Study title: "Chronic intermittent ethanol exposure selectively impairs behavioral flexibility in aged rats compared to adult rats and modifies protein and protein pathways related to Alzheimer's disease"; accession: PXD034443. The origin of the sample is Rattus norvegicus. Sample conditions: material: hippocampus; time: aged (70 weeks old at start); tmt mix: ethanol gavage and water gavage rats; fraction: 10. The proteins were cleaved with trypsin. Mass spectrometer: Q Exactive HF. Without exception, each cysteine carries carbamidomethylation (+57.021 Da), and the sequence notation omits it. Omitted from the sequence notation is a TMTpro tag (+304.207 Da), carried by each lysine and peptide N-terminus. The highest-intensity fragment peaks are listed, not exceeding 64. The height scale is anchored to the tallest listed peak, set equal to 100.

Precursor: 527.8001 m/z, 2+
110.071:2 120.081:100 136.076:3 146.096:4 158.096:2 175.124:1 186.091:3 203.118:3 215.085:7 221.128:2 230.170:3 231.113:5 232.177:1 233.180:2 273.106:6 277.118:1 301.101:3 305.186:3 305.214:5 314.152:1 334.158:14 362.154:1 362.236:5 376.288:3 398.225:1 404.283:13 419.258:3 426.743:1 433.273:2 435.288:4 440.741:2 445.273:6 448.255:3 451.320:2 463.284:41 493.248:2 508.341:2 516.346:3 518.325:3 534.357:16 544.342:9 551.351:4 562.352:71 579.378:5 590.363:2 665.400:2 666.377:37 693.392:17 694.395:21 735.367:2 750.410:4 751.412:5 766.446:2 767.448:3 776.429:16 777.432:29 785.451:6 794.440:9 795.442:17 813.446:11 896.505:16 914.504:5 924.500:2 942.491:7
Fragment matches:
immonium F 120.081
b3 562.352
b2 463.284
b4 693.392
b5 776.429
a3 534.357
b3-H2O 544.342
int. MT(-18.01) 215.085
b2-H2O 445.273
int. T(-18.01)F 231.113
b1 362.236
cleaved tag 305.214
a2 435.288
int. T(-18.01)F-CO 203.118
a4 665.400
y4 493.248
int. MT(-18.01)F 362.154
int. VMT(-18.01) 314.152
ID: GTVMT(-18.01)FL, probability 30%
Neutral mass: 1053.586 Da